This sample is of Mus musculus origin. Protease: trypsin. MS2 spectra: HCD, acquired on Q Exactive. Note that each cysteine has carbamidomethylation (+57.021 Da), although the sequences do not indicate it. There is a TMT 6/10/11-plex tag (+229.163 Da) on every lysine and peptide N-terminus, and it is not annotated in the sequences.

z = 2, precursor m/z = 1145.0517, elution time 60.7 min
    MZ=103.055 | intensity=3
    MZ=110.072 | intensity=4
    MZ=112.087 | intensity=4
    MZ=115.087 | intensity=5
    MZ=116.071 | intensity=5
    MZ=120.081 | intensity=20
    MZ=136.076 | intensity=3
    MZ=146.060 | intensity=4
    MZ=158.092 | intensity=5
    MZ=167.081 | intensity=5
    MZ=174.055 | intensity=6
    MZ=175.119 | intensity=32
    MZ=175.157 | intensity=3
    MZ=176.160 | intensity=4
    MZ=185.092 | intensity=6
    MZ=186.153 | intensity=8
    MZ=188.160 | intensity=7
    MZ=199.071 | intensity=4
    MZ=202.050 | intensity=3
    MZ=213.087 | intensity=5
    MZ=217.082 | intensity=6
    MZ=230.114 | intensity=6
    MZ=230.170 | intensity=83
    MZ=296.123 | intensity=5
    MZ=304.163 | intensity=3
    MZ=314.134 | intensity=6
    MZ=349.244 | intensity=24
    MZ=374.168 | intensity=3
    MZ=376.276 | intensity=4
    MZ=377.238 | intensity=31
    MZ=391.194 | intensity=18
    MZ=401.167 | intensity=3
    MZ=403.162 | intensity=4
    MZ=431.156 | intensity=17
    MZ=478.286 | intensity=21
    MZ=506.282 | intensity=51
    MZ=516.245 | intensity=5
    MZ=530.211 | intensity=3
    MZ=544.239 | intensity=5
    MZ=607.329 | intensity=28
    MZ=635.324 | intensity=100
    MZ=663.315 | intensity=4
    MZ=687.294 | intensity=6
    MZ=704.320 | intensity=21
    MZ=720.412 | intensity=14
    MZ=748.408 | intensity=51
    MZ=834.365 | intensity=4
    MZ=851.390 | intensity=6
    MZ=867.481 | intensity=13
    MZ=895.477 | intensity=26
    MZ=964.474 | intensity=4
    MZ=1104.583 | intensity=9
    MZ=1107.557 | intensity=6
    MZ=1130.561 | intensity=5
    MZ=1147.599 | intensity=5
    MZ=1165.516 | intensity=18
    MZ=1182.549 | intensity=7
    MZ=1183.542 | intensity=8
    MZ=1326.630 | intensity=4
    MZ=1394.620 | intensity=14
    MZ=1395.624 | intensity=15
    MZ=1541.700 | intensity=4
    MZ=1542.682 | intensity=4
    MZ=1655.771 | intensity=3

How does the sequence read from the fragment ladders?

Precursor: m/z 1145.0517; charge: 2+; neutral mass: 2288.089 Da.

y ladder, starting at 19.018 for water plus a proton, read from the C-terminus:
y1 175.119: +156.101 = R
y2 304.163: +129.044 = E
y3 391.194: +87.031 = S
y? 704.320: +313.126 = a gap (residues unknown)
y? 851.390: +147.070 = F
y? 964.474: +113.084 = L/I
y? 1182.549: +218.075 = a mass that would fit A + M(+15.99), or M + S
y? 1394.620: +212.071 = a mass that would fit D + P
y? 1541.700: +147.080 = F
Difference between MH+ and the last y ion: 747.40 = a gap (residues unknown)

Beginning at a proton (1.007), read the b ions from the N-terminus:
b1 377.238: +376.231 = F with the terminal +229.16
b2 506.282: +129.044 = E
b3 635.324: +129.042 = E
b4 748.408: +113.084 = L/I
b5 895.477: +147.069 = F
b7 1107.557: +212.080 = a mass that would fit D + P

The steps fix FEELF{212.080}{218.075}LF{313.126}SER, where a mass stands for residues that they leave open. L = Leu or Ile.

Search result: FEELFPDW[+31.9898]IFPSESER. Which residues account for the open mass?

The gap of 212.080 is PD, calculated 212.080.
The gap of 218.075 is W[+31.9898], calculated 218.069.
The gap of 313.126 is PSE, calculated 313.127.
Its calculated mass is 2288.084 Da, and the precursor gives 2288.089.

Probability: 0.90
Interpreted peaks:
112.087  immonium R-NH3
120.081  immonium F
158.092  y1-NH3
167.081  internal PS-H2O
175.119  y1
185.092  internal PS
199.071  internal SE-H2O
213.087  internal PD
217.082  internal SE
230.170  intact tag
296.123  internal PSE-H2O
304.163  y2
314.134  internal PSE
349.244  a1
374.168  y3-NH3
377.238  b1
391.194  y3
401.167  internal PSES
431.156  internal PDW[+31.9898]
478.286  a2
506.282  b2
530.211  internal PSESE
544.239  internal PDW[+31.9898]I
607.329  a3
635.324  b3
687.294  y6-NH3
704.320  y6
720.412  a4
748.408  b4
834.365  y7-NH3
851.390  y7
867.481  a5
895.477  b5
964.474  y8
1107.557  b7
1165.516  y9-NH3
1182.549  y9
1394.620  y11
1395.624  y11 iso1
1541.700  y12